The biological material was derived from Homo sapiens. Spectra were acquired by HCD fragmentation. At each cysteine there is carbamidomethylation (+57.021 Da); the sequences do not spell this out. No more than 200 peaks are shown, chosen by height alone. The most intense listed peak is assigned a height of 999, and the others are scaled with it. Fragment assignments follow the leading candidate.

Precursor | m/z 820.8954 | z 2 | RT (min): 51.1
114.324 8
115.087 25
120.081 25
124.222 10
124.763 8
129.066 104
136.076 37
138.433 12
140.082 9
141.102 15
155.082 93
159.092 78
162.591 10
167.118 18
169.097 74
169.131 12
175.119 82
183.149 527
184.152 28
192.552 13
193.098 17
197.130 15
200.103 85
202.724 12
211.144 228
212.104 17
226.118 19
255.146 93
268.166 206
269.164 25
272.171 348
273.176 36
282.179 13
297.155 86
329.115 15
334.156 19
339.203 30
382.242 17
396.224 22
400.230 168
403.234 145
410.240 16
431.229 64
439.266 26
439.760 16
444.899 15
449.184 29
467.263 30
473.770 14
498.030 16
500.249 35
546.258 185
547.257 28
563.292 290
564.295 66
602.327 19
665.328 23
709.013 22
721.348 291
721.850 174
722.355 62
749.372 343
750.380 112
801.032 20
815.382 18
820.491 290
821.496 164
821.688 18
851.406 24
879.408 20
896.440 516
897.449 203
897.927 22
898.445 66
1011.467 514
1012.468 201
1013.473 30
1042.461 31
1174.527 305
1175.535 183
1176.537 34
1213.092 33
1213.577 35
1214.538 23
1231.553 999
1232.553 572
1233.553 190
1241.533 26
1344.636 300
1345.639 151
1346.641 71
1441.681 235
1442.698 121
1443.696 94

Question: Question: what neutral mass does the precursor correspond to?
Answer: It comes to 1639.776 Da, via (m/z − 1.00728) × 2.

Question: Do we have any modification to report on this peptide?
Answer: Nope.

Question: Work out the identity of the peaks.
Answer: [(175.12, "y(1) +R"), (272.17, "y(2) +P"), (400.23, "y(3) +Q"), (563.29, "y(4) +Y"), (749.37, "y(5) +W"), (896.44, "y(6) +F"), (1011.47, "y(7) +D"), (1174.53, "y(8) +Y"), (1231.55, "y(9) +G"), (1344.64, "y(10) +L"), (1441.68, "y(11) +P"), (721.35, "y(11)++"), (129.07, "b(2) +GA"), (200.10, "b(3) +A"), (297.16, "b(4) +P"), (410.24, "b(5) +L"), (467.26, "b(6) +G"), (255.15, "y(2)-NH3"), (879.41, "y(6)-NH3"), (382.24, "a(5)"), (439.27, "a(6)"), (141.10, "internal AP-CO"), (169.10, "internal AP"), (183.15, "internal PL-CO"), (211.14, "internal PL"), (226.12, "internal QP"), (268.17, "internal PLG"), (282.18, "internal APL"), (334.16, "internal FW"), (339.20, "internal APLG"), (431.23, "internal PLGY"), (449.18, "internal DFW"), (546.26, "internal PLGYD"), (120.08, "immonium F"), (136.08, "immonium Y"), (159.09, "immonium W"), (184.15, "internal PL-CO iso1"), (273.18, "y(2) iso1"), (547.26, "internal PLGYD iso1"), (564.30, "y(4) iso1"), (721.85, "y(11)++ iso1"), (722.36, "y(11)++ iso2"), (750.38, "y(5) iso1"), (897.45, "y(6) iso1"), (898.45, "y(6) iso2"), (1012.47, "y(7) iso1"), (1013.47, "y(7) iso2"), (1175.54, "y(8) iso1"), (1176.54, "y(8) iso2"), (1232.55, "y(9) iso1"), (1233.55, "y(9) iso2"), (1345.64, "y(10) iso1"), (1346.64, "y(10) iso2")]

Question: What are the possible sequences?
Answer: GAAPLGYDFWYQPR (confidence 99%)

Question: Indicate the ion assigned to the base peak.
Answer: You are looking at y(9) at m/z 1231.553, which corresponds to the last 9 residues (GYDFWYQPR), charge 1+.

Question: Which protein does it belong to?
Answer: Methanethiol oxidase (SELENBP1, Q13228), residues 182 to 195.

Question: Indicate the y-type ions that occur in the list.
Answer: y1, y2, y3, y4, y5, y6, y7, y8, y9, y10 and y11.